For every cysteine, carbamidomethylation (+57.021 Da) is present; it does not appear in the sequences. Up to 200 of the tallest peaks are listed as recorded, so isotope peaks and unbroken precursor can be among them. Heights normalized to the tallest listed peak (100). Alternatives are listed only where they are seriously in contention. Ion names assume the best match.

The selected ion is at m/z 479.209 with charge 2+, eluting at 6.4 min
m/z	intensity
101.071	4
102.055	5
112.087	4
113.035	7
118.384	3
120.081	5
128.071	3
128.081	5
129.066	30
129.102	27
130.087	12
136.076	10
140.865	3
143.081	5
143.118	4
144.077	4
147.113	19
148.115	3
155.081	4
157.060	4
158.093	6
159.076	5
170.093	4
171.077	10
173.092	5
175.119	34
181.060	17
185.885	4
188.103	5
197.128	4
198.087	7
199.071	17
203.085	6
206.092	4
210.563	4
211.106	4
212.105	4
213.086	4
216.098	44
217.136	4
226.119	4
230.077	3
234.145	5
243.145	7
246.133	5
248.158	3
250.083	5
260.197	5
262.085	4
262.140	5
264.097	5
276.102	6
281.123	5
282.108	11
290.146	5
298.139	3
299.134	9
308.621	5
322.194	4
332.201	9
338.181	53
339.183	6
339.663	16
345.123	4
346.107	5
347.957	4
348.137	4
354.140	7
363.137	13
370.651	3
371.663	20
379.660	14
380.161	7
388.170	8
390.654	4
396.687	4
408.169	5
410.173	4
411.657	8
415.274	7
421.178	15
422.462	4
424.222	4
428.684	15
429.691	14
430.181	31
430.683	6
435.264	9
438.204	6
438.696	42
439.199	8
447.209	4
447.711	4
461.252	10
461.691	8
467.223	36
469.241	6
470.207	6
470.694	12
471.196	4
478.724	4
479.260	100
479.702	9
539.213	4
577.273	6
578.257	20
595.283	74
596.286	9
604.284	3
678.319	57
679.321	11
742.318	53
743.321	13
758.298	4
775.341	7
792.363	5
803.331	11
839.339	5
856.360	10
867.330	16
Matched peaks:
mz,ion
101.07,imm(Q)
102.06,imm(E)
112.09,imm(R-NH3)
136.08,imm(Y)
158.09,y1-NH3
175.12,y1
188.10,a2
198.09,b2-H2O
199.07,b2-NH3
216.10,b2
262.09,internal NM(ox)
276.10,internal M(ox)Q
299.13,b3-CH4SO
338.18,y2
339.18,y2 isotope
339.66,y5-CH4SO++
345.12,b3-H2O
346.11,b3-NH3
363.14,b3
371.66,y5++
396.69,y6-CH4SO++
428.68,y6++
447.21,parent-CH4SO++
447.71,parent-CH4SO++ isotope
467.22,y3
470.21,parent-H2O++
470.69,parent-NH3++
471.20,parent-NH3++ isotope
577.27,y4-H2O
578.26,y4-NH3
595.28,y4
596.29,y4 isotope
678.32,y5-CH4SO
679.32,y5-CH4SO isotope
742.32,y5
743.32,y5 isotope
792.36,y6-CH4SO
839.34,y6-NH3
856.36,y6
Sequence: TNM(ox)QEYR
Assignment confidence: firm, 99%
Next best: none
Share of listed intensity explained: 47% | Order taken from the database: none

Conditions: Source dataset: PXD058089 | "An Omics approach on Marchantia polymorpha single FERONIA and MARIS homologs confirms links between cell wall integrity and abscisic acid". Derived from Marchantia polymorpha. The sample: run type: fraction series; material: thallus with rhizoids; pooled conditions: Tak-1, Tak-2, Mpfer-1, Mpmri-1; extract: strong cation exchange fractionation; fraction: SCX fraction 5. The protease here was trypsin. The spectra come from Q Exactive Plus, and fragmentation was by HCD.